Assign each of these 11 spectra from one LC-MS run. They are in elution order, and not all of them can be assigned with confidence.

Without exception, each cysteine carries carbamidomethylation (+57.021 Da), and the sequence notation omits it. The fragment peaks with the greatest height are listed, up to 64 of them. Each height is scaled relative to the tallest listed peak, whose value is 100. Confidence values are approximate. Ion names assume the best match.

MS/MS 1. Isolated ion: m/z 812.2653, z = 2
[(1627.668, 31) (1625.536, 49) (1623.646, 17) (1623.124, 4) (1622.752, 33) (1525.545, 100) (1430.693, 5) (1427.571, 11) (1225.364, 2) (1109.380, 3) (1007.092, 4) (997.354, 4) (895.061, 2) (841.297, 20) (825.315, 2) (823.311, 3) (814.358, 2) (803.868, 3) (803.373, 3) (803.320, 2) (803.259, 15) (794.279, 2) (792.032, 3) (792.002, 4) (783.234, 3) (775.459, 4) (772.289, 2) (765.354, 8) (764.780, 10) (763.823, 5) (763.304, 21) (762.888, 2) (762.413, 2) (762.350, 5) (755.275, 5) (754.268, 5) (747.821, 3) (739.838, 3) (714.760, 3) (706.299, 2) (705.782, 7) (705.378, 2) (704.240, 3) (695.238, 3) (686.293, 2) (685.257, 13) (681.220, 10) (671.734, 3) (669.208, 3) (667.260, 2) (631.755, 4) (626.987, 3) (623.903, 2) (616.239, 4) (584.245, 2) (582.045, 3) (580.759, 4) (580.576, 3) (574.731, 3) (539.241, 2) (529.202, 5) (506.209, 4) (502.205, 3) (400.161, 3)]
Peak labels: y7 at 841.297 | precursor-H2O++ at 803.259 | b6-H3PO4 at 685.257 | y11++ at 681.220 | b4 at 529.202 | y9-H3PO4 at 997.354 | y4 at 506.209 | b5 at 616.239 | b3 at 400.161 | b6 at 783.234 | y5-H2O at 669.208
Best match: FDHESS[Phospho]PGT[Phospho]DEDK
Assignment confidence: highly likely
Monoisotopic mass: 1622.5175 Da
Protein: Peptidyl-prolyl cis-trans isomerase G (PPIG, Q13427)
Protein's organism: Homo sapiens
Observed mass: 1622.516 Da

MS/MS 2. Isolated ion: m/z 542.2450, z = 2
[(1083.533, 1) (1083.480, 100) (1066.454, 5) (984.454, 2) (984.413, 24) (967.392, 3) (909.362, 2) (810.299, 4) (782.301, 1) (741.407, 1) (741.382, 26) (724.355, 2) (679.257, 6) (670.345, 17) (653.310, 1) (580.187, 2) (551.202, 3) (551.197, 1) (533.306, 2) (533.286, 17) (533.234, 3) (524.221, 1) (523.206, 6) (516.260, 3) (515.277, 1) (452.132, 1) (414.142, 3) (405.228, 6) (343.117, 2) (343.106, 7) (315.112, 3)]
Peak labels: precursor at 1083.480 | y6 at 741.382 | y7 at 984.413 | y4 at 533.286 | y5 at 670.345 | b2 at 343.106 | a4 at 523.206 | b5 at 679.257 | y3 at 405.228 | b6 at 810.299 | y4-NH3 at 516.260 | b4 at 551.202 | precursor-H2O++ at 533.234 | b3 at 414.142 | y7-NH3 at 967.392 | a2 at 315.112 | b7 at 909.362 | y6-NH3 at 724.355 | int Y[Phospho]AHQ at 580.187 | y4-H2O at 515.277 | int Y[Phospho]AH at 452.132 | a6 at 782.301
Best match: VY[Phospho]AHQMVR
Assignment confidence: almost certain
Monoisotopic mass: 1082.4733 Da
Protein: DNA mismatch repair protein Mlh1 (MLH1, P40692)
Protein's organism: Homo sapiens
Observed mass: 1082.475 Da

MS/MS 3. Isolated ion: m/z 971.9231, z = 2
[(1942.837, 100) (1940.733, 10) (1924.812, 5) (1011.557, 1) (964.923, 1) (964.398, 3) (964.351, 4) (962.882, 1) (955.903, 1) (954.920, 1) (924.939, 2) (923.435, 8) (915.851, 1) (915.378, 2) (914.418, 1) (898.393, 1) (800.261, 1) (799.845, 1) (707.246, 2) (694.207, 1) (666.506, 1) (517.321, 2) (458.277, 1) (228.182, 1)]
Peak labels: precursor at 1942.837 | y8 at 964.351 | y6 at 707.246 | b15++ at 898.393 | a2 at 228.182
Best match: RVVLKS[Phospho]DTEQSEDNNE
Assignment confidence: about even
Close rivals: RVVLKSDT[Phospho]EQSEDNNE, less likely
The doubt is over which residue is modified.
Observed mass: 1941.832 Da

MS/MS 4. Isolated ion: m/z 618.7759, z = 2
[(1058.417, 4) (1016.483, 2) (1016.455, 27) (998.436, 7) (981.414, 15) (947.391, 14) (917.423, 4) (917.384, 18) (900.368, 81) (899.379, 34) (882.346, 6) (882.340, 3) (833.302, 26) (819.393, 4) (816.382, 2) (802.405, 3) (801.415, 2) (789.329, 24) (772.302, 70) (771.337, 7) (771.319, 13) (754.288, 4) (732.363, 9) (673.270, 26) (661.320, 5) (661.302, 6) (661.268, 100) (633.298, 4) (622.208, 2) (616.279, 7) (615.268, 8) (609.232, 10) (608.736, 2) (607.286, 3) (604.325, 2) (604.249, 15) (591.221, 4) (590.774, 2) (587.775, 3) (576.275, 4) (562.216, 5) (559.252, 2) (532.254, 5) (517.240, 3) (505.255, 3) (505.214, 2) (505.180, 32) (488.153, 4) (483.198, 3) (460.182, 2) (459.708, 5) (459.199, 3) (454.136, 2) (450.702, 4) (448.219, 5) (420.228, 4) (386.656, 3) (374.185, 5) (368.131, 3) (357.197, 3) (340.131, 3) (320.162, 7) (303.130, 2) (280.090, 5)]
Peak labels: y5 at 661.268 | y7-NH3 at 900.368 | y6-NH3 at 772.302 | y7-H2O at 899.379 | y3 at 505.180 | y8 at 1016.455 | y6 at 789.329 | y7 at 917.384 | y4 at 604.249 | y6-H2O at 771.319 | b7 at 732.363 | b6-NH3 at 616.279 | b3 at 320.162 | y8-H2O at 998.436 | b4 at 448.219 | b5 at 576.275 | y3-NH3 at 488.153 | b6 at 633.298 | y7++ at 459.199 | y6-NH3++ at 386.656 | b5-NH3 at 559.252
Best match: GYVQQGVY[Phospho]SR
Assignment confidence: almost certain
Monoisotopic mass: 1235.5336 Da
Protein: Zinc finger MIZ domain-containing protein 2 (ZMIZ2, Q8NF64)
Protein's organism: Homo sapiens
Observed mass: 1235.537 Da

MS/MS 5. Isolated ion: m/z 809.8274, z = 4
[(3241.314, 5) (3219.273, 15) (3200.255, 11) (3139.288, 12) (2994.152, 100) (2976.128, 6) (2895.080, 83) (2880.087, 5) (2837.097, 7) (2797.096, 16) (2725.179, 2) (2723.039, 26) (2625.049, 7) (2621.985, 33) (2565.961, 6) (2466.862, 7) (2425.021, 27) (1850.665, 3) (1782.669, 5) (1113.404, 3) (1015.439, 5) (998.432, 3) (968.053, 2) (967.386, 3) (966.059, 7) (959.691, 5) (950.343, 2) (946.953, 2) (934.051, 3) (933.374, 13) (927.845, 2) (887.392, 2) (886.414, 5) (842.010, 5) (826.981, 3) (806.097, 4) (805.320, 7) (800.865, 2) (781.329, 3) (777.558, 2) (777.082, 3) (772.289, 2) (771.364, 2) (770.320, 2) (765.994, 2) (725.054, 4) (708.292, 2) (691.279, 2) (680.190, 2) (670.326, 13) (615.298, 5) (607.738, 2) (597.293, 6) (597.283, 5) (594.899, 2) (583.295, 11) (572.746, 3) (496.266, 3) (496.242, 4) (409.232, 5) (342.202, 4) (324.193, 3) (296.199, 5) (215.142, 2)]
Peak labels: y28 at 2994.152 | y27 at 2895.080 | y24 at 2621.985 | y25 at 2723.039 | y27-H3PO4 at 2797.096 | y6 at 670.326 | y5 at 583.295 | y25-H3PO4 at 2625.049 | precursor-H2O++++ at 805.320 | y28-H2O at 2976.128 | b6 at 615.298 | y9 at 1015.439 | y16 at 1782.669 | y3 at 409.232 | b6-H2O at 597.283 | b3 at 342.202 | b5-H2O at 496.242 | y4 at 496.266 | b3-H2O at 324.193 | y10++ at 572.746 | a2 at 215.142 | y16+++ at 594.899 | y29++++ at 777.558
Best match: ELVGDTGSQEGDHEPS[Phospho]GSETEEDTSSSPHR
Assignment confidence: less likely
Close rivals: ELVGDTGSQEGDHEPSGS[Phospho]ETEEDTSSSPHR, less likely; ELVGDTGS[Phospho]QEGDHEPSGSETEEDTSSSPHR, less likely; ELVGDTGSQEGDHEPSGSET[Phospho]EEDTSSSPHR, less likely
The doubt is over which residue is modified.
Protein: Small integral membrane protein 13 (SMIM13, P0DJ93)
Protein's organism: Homo sapiens
Observed mass: 3235.280 Da

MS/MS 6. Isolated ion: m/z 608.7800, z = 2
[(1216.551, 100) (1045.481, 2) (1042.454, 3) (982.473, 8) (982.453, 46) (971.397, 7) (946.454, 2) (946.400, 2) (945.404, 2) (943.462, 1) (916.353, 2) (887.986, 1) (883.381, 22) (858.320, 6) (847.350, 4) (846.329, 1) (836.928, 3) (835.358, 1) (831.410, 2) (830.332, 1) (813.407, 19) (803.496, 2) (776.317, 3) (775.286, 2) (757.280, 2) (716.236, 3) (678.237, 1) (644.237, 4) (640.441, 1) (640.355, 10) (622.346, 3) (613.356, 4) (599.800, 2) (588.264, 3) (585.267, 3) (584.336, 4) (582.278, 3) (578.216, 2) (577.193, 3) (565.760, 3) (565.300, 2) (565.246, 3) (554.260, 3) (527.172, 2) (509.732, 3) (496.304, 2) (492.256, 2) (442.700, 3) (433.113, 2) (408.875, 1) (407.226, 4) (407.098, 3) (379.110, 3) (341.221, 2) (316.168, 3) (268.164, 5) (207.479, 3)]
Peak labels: precursor at 1216.551 | y8 at 982.453 | y7 at 883.381 | y6 at 640.355 | b8 at 971.397 | b7 at 858.320 | b9 at 1042.454 | b3-H2O at 316.168 | y6-H2O at 622.346 | y4 at 496.304
Best match: SFVY[Phospho]GSHLAR
Assignment confidence: almost certain
Monoisotopic mass: 1215.5438 Da
Protein: Zinc finger protein 316 (ZNF316, A6NFI3)
Protein's organism: Homo sapiens
Observed mass: 1215.545 Da

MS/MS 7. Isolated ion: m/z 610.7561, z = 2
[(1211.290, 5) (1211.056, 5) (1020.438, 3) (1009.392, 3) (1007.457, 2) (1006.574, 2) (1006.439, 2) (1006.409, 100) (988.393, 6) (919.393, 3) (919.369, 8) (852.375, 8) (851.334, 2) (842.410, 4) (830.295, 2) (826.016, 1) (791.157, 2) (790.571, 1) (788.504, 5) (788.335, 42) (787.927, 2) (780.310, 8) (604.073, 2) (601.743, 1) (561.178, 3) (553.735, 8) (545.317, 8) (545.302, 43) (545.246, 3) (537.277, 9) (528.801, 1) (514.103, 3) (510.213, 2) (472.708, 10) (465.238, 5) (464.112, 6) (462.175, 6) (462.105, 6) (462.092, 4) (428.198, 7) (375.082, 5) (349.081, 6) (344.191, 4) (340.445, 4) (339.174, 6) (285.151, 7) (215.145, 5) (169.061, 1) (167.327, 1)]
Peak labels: y8 at 1006.409 | y5 at 545.302 | y6 at 788.335 | y7 at 919.369 | y8-H2O at 988.393 | y3-NH3 at 344.191 | int VSMY[Phospho] at 561.178 | precursor-H2O++ at 601.743
Best match: DVSMY[Phospho]PSSVR
Assignment confidence: highly likely
Monoisotopic mass: 1219.4944 Da
Protein: Homeobox protein CDX-2 (CDX2, Q99626)
Protein's organism: Homo sapiens
Observed mass: 1219.498 Da

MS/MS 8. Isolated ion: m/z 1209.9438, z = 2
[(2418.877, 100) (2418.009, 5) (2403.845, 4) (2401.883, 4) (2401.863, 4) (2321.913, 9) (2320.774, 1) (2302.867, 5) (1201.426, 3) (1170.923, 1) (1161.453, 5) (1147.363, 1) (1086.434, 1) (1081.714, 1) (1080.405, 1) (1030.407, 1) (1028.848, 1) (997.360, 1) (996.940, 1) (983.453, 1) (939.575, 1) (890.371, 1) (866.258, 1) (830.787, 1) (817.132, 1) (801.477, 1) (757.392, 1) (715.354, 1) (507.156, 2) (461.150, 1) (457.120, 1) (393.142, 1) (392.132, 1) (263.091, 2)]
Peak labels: precursor at 2418.877 | precursor-NH3++ at 1201.426 | y2 at 263.091 | y4 at 507.156 | y3 at 392.132 | y7 at 866.258
Best match: QIRPCTSLS[Phospho]DGEEDEDDEDE
Assignment confidence: less likely
Close rivals: QIRPCTS[Phospho]LSDGEEDEDDEDE, less likely; QIRPCT[Phospho]SLSDGEEDEDDEDE, less likely
The doubt is over which residue is modified.
Observed mass: 2417.873 Da

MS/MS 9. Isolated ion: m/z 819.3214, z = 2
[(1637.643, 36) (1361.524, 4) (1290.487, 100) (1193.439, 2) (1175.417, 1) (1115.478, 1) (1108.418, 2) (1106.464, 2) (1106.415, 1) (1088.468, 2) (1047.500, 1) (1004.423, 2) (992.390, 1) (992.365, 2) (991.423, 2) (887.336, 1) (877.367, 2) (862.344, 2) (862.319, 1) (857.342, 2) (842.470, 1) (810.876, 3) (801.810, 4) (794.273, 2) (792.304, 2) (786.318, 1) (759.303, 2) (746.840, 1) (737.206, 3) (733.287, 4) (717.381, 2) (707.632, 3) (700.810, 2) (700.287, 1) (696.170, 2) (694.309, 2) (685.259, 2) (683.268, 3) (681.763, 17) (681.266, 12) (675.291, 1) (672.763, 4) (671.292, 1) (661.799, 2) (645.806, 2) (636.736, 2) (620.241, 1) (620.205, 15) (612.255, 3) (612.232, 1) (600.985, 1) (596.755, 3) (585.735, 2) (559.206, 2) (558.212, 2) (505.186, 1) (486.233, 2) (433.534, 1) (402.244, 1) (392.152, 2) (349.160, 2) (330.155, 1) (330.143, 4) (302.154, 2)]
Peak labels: y10 at 1290.487 | precursor at 1637.643 | y11++ iso1 at 681.763 | y4 at 620.205 | y11++ at 681.266 | y5 at 733.287 | b3-H2O at 330.143 | y11-NH3++ at 672.763 | y11 at 1361.524 | y10-H2O++ at 636.736 | y9 at 1193.439 | y6 at 862.344 | y3 at 505.186 | y8 at 1106.415 | b8-H2O at 887.336 | int PSDEEL at 671.292 | y9-H2O at 1175.417
Best match: EFAPSDEELDSY[Phospho]R
Assignment confidence: highly likely
Close rivals: EFAPSDEELDS[Phospho]YR, less likely
The doubt is over which residue is modified.
Monoisotopic mass: 1636.6294 Da
Protein: Sperm-associated antigen 7 (SPAG7, O75391)
Protein's organism: Homo sapiens
Observed mass: 1636.628 Da

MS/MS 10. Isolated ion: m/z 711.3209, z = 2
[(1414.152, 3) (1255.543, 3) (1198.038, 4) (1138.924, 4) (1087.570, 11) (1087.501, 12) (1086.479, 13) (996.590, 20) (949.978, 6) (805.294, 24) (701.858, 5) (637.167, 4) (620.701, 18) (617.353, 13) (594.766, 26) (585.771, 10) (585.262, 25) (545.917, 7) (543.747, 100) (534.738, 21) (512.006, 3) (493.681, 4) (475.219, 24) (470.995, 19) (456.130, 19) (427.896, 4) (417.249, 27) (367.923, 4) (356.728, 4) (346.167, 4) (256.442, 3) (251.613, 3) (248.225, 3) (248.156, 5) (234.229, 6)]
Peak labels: y8++ at 543.747 | y3 at 417.249 | y9-H2O++ at 585.262 | b6 at 805.294 | y8-H2O++ at 534.738 | y5 at 617.353 | y8 at 1086.479
Best match: FSTPEY[Phospho]TVELR
Assignment confidence: highly likely
Monoisotopic mass: 1420.6276 Da
Protein: Rho GTPase-activating protein 27 (ARHGAP27, Q6ZUM4)
Protein's organism: Homo sapiens
Observed mass: 1420.627 Da

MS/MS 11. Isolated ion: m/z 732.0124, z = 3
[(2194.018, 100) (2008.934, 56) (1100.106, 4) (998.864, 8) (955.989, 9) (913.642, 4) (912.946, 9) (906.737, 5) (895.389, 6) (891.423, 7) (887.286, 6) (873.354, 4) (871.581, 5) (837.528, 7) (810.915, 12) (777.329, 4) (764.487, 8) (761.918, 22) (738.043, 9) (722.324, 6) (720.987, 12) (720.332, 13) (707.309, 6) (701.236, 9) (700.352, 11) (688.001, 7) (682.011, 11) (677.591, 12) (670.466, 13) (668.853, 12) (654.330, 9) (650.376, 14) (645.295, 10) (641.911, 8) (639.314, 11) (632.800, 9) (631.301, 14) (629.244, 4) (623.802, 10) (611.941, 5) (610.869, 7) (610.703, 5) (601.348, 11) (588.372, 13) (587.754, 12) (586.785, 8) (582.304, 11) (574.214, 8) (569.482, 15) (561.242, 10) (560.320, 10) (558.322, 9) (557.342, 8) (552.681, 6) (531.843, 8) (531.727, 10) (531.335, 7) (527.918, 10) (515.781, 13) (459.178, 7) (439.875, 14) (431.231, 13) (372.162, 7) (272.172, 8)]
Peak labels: precursor at 2194.018 | y18 at 2008.934 | y14-H3PO4++ at 761.918 | y7++ at 431.231 | y14++ at 810.915 | y11-H2O++ at 639.314 | y18-H3PO4++ at 955.989 | b18-H3PO4++ at 912.946 | b6 at 574.214 | y2 at 272.172 | b5 at 459.178
Best match: GQGESDPLDHEPAVS[Phospho]PLLPR
Assignment confidence: highly likely
Monoisotopic mass: 2193.0103 Da
Protein: Tyrosine-protein kinase ABL1 (ABL1, P00519)
Protein's organism: Homo sapiens
Observed mass: 2193.015 Da

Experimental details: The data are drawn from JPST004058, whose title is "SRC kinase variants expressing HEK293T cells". The sample material stems from Homo sapiens. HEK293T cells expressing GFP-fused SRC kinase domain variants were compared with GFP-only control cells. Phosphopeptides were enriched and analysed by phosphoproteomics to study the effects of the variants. Conditions of this sample: strain: HEK293T; material: cell lysate; extract: TiO2 phosphopeptide enrichment. The proteins had been digested by trypsin.